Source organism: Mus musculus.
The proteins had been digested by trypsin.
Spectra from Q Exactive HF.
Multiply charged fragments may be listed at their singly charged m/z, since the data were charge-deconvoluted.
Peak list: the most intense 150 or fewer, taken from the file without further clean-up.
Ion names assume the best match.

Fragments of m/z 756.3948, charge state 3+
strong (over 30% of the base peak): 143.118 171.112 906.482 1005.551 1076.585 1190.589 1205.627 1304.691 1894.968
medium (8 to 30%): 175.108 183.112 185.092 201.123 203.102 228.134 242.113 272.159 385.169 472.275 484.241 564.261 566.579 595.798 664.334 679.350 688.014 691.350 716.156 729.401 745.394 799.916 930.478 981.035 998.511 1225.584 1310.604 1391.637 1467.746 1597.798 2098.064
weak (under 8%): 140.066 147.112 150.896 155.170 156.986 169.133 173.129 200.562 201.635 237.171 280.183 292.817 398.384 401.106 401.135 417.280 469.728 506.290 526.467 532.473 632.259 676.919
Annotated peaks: {"147.112": "y1", "906.482": "y7", "1005.551": "y8", "1076.585": "y9", "1205.627": "y10", "1304.691": "y11", "1467.746": "y12", "1894.968": "y16", "998.511": "y17++", "171.112": "b2", "272.159": "b3", "143.118": "a2", "173.129": "internal VT-CO", "175.108": "internal TT-CO", "183.112": "internal VT-H2O", "185.092": "internal TT-H2O", "201.123": "internal VT", "203.102": "internal TT"}
Assignment: AVTTGLQEYVEAVSFQHFIK
ID confidence: 99%
Calculated mass: 2266.1634 Da
Explained intensity: 56%
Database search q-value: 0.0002
Protein match: Translin-associated protein X (Tsnax, Q9QZE7)
Measured neutral mass: 2266.163 Da
Residues whose order the peaks leave open: A1-V2, G5-E8, S14-I19